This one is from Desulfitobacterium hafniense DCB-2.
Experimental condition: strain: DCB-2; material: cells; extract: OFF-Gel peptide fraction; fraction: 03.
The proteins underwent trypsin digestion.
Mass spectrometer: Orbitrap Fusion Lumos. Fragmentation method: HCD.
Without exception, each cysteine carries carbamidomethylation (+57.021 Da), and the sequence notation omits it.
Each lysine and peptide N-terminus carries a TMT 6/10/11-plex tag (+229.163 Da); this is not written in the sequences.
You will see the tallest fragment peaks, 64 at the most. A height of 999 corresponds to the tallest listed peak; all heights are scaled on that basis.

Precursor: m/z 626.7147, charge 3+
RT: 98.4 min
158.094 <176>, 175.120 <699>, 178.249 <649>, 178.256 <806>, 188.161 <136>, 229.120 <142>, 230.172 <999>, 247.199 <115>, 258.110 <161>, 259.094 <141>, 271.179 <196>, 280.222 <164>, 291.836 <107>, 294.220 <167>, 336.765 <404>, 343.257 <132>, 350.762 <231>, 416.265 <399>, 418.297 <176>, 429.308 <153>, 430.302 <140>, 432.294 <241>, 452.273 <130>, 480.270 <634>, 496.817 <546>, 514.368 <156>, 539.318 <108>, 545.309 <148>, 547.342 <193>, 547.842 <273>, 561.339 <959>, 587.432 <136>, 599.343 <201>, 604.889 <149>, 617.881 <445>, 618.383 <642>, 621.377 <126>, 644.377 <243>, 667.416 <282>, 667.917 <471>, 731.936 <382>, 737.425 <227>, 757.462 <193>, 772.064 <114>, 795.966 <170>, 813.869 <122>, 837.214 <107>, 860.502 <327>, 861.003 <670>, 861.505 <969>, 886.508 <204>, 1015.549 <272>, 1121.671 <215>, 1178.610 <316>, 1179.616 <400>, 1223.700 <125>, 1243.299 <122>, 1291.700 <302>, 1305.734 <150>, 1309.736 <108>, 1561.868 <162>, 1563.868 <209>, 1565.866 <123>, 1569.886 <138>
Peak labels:
230.172 intact tag
561.339 b5++
175.120 y1
618.383 b6++ iso1
496.817 b4++
617.881 b6++
1179.616 y9 iso1
416.265 y3
731.936 b8++
1178.610 y9
1291.700 y10
667.416 b7++
1015.549 y8
644.377 y5
432.294 b3++
350.762 b2++
1121.671 b5
886.508 y7
271.179 y2-NH3
757.462 y6
158.094 y1-NH3
795.966 b9++
294.220 b1++
545.309 y4
587.432 b1
Shortlist:
1) KIYEEIVEQIR - very strong, 99%
Formula: C80[13C]8H146N18[15N]2O24
Calculated monoisotopic mass: 1877.1028 Da
Precursor mass error: +10.4 ppm
Cleavages seen: 10 of 10
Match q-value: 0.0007
Source protein: GntR domain protein (Dhaf_3404, B8FPJ0)
Residues whose order the peaks leave open: none